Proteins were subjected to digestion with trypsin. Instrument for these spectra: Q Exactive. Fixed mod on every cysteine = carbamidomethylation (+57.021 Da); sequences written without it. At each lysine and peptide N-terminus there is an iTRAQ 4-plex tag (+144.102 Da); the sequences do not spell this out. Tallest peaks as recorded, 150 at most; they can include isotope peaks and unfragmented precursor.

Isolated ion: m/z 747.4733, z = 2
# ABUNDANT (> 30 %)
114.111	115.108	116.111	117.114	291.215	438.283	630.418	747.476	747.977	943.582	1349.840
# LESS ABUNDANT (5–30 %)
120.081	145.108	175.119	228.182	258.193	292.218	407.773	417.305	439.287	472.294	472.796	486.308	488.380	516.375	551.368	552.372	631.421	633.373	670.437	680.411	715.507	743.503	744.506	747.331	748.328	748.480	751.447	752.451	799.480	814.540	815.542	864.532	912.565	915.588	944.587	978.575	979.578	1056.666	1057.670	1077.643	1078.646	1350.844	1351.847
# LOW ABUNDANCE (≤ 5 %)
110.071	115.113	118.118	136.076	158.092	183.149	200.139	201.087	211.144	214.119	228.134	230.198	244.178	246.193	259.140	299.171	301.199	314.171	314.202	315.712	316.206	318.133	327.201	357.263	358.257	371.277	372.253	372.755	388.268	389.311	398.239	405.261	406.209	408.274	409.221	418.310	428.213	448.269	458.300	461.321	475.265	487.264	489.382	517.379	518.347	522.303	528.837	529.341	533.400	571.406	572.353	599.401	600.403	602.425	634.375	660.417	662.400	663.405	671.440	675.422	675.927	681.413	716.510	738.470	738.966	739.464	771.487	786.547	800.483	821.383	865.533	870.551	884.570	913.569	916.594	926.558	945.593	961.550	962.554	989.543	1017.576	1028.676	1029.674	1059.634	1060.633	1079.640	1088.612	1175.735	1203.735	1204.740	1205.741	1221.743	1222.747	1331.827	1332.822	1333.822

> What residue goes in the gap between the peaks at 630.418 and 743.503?
Observed 113.085, residue mass 113.084, matched to leucine or isoleucine (L/I).

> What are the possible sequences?
KVNLAELFK (99%)

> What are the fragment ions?
114.111 = reporter | 115.108 = reporter | 115.113 = reporter | 116.111 = reporter | 117.114 = reporter | 118.118 = reporter iso1 | 120.081 = imm(F) | 145.108 = cleaved tag | 200.139 = int(NL-CO) | 201.087 = int(AE) | 214.119 = int(VN) | 228.134 = int(NL) | 291.215 = y_1 | 292.218 = y_1 iso1 | 299.171 = int(NLA) | 314.171 = int(LAE) | 327.201 = int(VNL) | 372.253 = b_4++ | 372.755 = b_4++ iso1 | 389.311 = a_1 | 398.239 = int(VNLA) | 407.773 = b_5++ | 408.274 = b_5++ iso1 | 417.305 = b_1 | 418.310 = b_1 iso1 | 428.213 = int(NLAE) | 438.283 = y_2 | 439.287 = y_2 iso1 | 472.294 = b_6++ | 472.796 = b_6++ iso1 | 488.380 = a_2 | 489.382 = a_2 iso1 | 516.375 = b_2 | 517.379 = b_2 iso1 | 528.837 = b_7++ | 529.341 = b_7++ iso1 | 551.368 = y_3 | 552.372 = y_3 iso1 | 602.425 = a_3 | 630.418 = b_3 | 631.421 = b_3 iso1 | 662.400 = y_4-H2O | 663.405 = y_4-H2O iso1 | 680.411 = y_4 | 681.413 = y_4 iso1 | 715.507 = a_4 | 716.510 = a_4 iso1 | 738.470 = precursor-H2O++ | 738.966 = precursor-NH3++ | 739.464 = precursor-NH3++ iso1 | 743.503 = b_4 | 744.506 = b_4 iso1 | 747.476 = precursor++ | 747.977 = precursor++ iso1 | 748.480 = precursor++ iso2 | 751.447 = y_5 | 752.451 = y_5 iso1 | 786.547 = a_5 | 814.540 = b_5 | 815.542 = b_5 iso1 | 864.532 = y_6 | 865.533 = y_6 iso1 | 915.588 = a_6 | 916.594 = a_6 iso1 | 926.558 = b_6-NH3 | 943.582 = b_6 | 944.587 = b_6 iso1 | 945.593 = b_6 iso2 | 961.550 = y_7-NH3 | 962.554 = y_7-NH3 iso1 | 978.575 = y_7 | 979.578 = y_7 iso1 | 1028.676 = a_7 | 1029.674 = a_7 iso1 | 1056.666 = b_7 | 1057.670 = b_7 iso1 | 1059.634 = y_8-H2O | 1060.633 = y_8-H2O iso1 | 1077.643 = y_8 | 1078.646 = y_8 iso1 | 1079.640 = y_8 iso2 | 1175.735 = a_8 | 1203.735 = b_8 | 1204.740 = b_8 iso1 | 1205.741 = b_8 iso2

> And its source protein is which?
Peroxiredoxin-5, mitochondrial (Prdx5, P99029), residues 71 to 79.

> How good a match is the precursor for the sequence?
Calculation gives m/z 747.4744, hence an error of -1.5 ppm.

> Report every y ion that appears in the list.
y1, y2, y3, y4, y5, y6, y7 and y8.